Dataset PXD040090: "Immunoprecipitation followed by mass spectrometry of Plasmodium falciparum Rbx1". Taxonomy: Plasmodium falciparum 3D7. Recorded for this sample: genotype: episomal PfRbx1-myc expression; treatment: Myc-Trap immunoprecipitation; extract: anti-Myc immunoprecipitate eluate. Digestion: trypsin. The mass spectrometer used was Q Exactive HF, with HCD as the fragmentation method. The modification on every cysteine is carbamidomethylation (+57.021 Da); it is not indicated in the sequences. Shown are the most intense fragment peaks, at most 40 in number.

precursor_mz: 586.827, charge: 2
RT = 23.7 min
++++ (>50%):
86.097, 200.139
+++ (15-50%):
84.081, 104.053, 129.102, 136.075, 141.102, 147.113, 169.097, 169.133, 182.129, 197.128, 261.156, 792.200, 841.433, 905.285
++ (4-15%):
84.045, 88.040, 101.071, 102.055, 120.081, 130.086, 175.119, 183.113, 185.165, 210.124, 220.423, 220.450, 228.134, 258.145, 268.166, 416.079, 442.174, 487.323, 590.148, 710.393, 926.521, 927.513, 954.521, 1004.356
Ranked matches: {"NIQCGILLNK": "probable"}
PTMs: only the fixed ones
Cleavages seen: 4 of 9
Species: Plasmodium falciparum
Order taken from the database: N1-I2, Q3-I6
Ion assignments: 84.045 -> Q-17 immonium, 84.081 -> K-17 immonium, 86.097 -> L/I immonium, 101.071 -> Q immonium, 129.102 -> y1-18, 130.086 -> y1-17, 147.113 -> y1, 200.139 -> a2, 210.124 -> b2-18, 228.134 -> b2, 261.156 -> y2, 487.323 -> y4